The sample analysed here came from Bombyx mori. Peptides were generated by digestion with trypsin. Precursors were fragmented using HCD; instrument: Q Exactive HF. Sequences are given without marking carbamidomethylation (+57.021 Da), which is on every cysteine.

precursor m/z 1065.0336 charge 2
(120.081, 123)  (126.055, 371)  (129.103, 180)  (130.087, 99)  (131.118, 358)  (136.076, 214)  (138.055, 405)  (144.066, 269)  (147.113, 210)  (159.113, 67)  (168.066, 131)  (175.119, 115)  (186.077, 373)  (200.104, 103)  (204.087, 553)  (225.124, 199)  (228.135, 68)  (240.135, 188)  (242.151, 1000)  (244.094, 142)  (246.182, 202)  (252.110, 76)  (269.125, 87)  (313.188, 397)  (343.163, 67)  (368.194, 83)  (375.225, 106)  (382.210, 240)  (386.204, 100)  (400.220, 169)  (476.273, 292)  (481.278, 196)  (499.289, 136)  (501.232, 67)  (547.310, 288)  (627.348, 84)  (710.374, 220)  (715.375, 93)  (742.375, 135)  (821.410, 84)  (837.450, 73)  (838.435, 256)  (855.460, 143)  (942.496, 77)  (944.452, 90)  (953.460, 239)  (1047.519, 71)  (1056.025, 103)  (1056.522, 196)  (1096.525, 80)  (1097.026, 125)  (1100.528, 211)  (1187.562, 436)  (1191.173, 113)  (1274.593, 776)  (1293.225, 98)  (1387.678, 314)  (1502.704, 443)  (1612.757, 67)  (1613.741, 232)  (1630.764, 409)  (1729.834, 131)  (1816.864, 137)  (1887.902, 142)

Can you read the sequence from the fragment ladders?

The precursor has m/z 1065.0336 and charge 2+, which gives a neutral mass of 2128.053 Da.

y series read C-terminus first; origin at water plus a proton (19.018):
y1 147.113: +128.095 = K
y2 246.182: +99.069 = V
y3 375.225: +129.043 = E
y4 476.273: +101.048 = T
y5 547.310: +71.037 = A
y6 710.374: +163.064 = Y
y7 838.435: +128.061 = Q
y8 953.460: +115.025 = D
y9 1100.528: +147.068 = F
y10 1187.562: +87.034 = S
y11 1274.593: +87.031 = S
y12 1387.678: +113.085 = L/I
y13 1502.704: +115.026 = D
y14 1630.764: +128.060 = Q
y15 1729.834: +99.070 = V
y16 1816.864: +87.030 = S
y17 1887.902: +71.038 = A
From the last y ion up to MH+: 241.16 = a gap that fits L/I + Q (order open)

b ladder as read from the N-terminus, with a proton (1.007) as the base:
b2 242.151: +241.144 = a gap that fits L/I + Q (order open)
b3 313.188: +71.037 = A
b4 400.220: +87.032 = S
b5 499.289: +99.069 = V
b6 627.348: +128.059 = Q
b7 742.375: +115.027 = D
b8 855.460: +113.085 = L/I
b9 942.496: +87.036 = S

That gives [241.144 Da]ASVQDLSSFDQYATEVK; these steps do not settle the rest. Any L could be I.

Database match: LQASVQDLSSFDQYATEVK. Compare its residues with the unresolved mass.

241.144 Da is LQ, whose residues add up to 241.143.
Total: 2128.032 Da calculated, 2128.053 Da from the precursor.

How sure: 99%
Peak identities: 120.081 (F immonium), 129.103 (y1-H2O), 130.087 (y1-NH3), 136.076 (Y immonium), 147.113 (y1), 200.104 (int. QA), 225.124 (b2-NH3), 228.135 (int. VQ), 242.151 (b2), 244.094 (int. QD), 246.182 (y2), 313.188 (b3), 343.163 (int. VQD), 375.225 (y3), 382.210 (b4-H2O), 386.204 (int. QASV), 400.220 (b4), 476.273 (y4), 481.278 (b5-H2O), 499.289 (b5), 547.310 (y5), 627.348 (b6), 710.374 (y6), 742.375 (b7), 821.410 (y7-NH3), 837.450 (b8-H2O), 838.435 (y7), 855.460 (b8), 942.496 (b9), 944.452 (y17^2), 953.460 (y8), 1056.025 (precursor-H2O^2), 1056.522 (precursor-NH3^2), 1100.528 (y9), 1187.562 (y10), 1274.593 (y11), 1387.678 (y12), 1502.704 (y13), 1612.757 (y14-H2O), 1613.741 (y14-NH3), 1630.764 (y14), 1729.834 (y15), 1816.864 (y16), 1887.902 (y17)